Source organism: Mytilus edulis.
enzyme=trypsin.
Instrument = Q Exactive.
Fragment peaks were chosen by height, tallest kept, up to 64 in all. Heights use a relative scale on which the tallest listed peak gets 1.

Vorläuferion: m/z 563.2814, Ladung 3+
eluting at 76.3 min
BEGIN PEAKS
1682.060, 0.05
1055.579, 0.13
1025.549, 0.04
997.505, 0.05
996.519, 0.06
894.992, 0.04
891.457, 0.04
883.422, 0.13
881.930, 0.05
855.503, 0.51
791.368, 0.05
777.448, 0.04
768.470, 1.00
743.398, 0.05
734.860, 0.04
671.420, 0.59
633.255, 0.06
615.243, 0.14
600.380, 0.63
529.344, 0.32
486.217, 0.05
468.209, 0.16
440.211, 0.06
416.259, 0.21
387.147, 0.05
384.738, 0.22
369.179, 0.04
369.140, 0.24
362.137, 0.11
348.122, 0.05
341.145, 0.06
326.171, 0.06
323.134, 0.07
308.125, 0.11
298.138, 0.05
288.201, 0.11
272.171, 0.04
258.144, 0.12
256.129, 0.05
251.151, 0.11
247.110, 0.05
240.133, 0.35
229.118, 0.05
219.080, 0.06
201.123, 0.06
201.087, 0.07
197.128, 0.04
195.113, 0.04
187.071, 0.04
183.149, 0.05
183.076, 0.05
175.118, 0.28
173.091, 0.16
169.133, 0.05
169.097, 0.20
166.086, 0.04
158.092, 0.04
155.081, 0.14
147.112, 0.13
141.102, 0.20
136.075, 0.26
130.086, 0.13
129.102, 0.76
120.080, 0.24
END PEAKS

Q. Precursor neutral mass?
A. 1686.822 Da [(m/z − 1.00728) × 3].

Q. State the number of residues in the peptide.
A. 16 residues in total.

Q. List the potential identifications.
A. EAADVM(ox)AESPAAIQLR (prob. 0.99)

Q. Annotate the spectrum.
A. 141.10: internal-PA-CO, 158.09: y1-NH3, 169.10: internal-PA, 173.09: a2, 175.12: y1, 183.08: b2-H2O, 187.07: internal-AD, 201.09: b2, 219.08: internal-M(ox)A, 240.13: internal-PAA, 247.11: internal-VM(ox), 256.13: internal-SPA, 288.20: y2, 348.12: internal-M(ox)AE, 362.14: internal-DVM(ox), 369.14: b4-H2O, 384.74: y7^2+, 387.15: b4, 416.26: y3, 468.21: b5-H2O, 486.22: b5, 529.34: y4, 600.38: y5, 615.24: b6-H2O, 633.26: b6, 671.42: y6, 768.47: y7, 855.50: y8, 1055.58: y10

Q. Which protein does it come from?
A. STOM (MEDL_7765, A0A8S3QC09), residues 482 to 497 (not unique: other genes encoding it, 1).

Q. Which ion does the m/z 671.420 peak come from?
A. The ion y6 accounts for m/z 671.420: the last 6 residues (AAIQLR), charge 1+.

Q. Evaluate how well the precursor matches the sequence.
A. Since the calculated m/z is 563.2822, the error works out to -1.4 ppm.